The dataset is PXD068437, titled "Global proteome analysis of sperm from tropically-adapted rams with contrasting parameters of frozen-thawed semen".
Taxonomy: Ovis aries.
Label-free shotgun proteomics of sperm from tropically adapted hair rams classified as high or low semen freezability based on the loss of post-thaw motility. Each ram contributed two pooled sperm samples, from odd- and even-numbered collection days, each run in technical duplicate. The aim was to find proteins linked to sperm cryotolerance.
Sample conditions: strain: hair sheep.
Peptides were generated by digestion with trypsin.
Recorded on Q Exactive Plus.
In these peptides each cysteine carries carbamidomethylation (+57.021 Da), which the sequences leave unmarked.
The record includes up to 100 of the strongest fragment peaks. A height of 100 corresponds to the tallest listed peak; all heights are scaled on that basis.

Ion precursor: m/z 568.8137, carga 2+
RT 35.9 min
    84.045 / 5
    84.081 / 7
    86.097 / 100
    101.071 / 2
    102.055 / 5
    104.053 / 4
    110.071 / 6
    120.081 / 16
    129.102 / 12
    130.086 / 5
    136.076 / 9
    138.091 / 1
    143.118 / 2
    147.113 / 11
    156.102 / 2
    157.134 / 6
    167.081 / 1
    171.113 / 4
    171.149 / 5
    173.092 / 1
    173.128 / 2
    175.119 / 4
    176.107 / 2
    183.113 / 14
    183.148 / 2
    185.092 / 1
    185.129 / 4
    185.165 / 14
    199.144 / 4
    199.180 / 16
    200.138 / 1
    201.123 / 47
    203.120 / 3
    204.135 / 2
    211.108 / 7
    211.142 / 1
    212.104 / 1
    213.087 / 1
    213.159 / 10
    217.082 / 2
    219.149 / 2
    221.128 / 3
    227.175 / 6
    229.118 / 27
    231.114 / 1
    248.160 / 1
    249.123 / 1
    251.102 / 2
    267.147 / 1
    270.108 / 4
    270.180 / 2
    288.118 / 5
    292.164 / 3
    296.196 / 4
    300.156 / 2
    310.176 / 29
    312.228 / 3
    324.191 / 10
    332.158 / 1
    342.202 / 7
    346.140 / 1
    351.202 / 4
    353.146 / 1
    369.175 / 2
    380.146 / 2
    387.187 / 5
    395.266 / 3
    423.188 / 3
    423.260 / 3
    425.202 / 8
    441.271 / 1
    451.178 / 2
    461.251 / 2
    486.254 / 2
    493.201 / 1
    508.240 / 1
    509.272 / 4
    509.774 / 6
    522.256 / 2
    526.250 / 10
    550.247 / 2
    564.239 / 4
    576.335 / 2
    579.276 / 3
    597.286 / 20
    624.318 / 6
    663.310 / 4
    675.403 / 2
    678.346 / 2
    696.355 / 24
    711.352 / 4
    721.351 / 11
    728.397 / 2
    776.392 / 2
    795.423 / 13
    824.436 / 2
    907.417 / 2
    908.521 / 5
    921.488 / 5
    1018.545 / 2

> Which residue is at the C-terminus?
Lysine (K)

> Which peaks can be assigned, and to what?
y1 (147.11), y2 (310.18), y3 (425.20), y4 (526.25), y5 (597.29), y6 (696.36), y7 (795.42), b2 (229.12), b3 (342.20), b4 (441.27), y1-H2O (129.10), y1-NH3 (130.09), y2-H2O (292.16), y4-H2O (508.24), y5-H2O (579.28), y6-H2O (678.35), b2-H2O (211.11), b3-H2O (324.19), b4-H2O (423.26), a1 (102.06), a2 (201.12), int(VA-CO) (143.12), int(VA) (171.11), int(VV-CO) (171.15), int(AT) (173.09), int(VI-CO) (185.17), int(VV) (199.14), int(VI) (213.16), int(TD) (217.08), int(ATD-H2O) (270.11), int(VVA) (270.18), int(ATD) (288.12), int(VIV) (312.23), int(TDY) (380.15), int(VATD) (387.19), Imm-E-H2O (84.05), Imm-K-NH3 (84.08), Imm-L/I (86.10), Imm-Y (136.08)

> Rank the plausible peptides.
1. EVIVVATDYK (confident, 99%)

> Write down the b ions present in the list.
b2, b3 and b4.